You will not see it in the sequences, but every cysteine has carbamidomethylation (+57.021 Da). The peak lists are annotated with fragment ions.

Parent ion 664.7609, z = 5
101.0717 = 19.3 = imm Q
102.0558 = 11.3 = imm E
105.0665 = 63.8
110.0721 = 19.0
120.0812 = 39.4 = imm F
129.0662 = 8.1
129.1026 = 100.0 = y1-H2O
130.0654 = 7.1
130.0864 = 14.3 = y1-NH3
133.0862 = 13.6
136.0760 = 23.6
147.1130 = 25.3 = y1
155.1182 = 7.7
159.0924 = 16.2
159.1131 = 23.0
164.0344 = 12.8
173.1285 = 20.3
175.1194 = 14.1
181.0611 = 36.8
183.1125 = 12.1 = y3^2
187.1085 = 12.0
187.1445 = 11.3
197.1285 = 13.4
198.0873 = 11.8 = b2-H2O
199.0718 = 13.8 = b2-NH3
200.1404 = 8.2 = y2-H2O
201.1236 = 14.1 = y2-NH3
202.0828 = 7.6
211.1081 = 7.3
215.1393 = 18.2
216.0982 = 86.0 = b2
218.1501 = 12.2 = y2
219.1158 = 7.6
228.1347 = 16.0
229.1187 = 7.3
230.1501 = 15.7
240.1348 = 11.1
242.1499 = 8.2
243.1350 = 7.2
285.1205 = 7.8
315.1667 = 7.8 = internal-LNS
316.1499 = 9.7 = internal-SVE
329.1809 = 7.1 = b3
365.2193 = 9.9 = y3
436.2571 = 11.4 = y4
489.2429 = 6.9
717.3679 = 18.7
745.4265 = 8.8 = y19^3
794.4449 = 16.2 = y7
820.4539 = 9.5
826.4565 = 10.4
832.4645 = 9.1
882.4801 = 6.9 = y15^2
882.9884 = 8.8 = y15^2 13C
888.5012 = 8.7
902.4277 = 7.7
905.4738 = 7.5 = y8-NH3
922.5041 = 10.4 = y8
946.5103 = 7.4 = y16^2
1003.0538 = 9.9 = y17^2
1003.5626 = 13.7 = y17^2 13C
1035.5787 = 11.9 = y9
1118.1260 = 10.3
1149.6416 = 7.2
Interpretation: SQLNSQSVEITKLQTEKQELLQKTEAFAK (90%)
Calculated mass: 3318.7671 Da | Neutral mass: 3318.768 Da

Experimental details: The biological source of the sample is Homo sapiens. Conditions of this sample: material: peripheral blood mononuclear cells; treatment: inflammatory stimulation; extract: cytoplasmic protein fraction; method: Q Exactive, shotgun LC-MS/MS. Enzymatic digestion was performed using trypsin. Frag. method: HCD.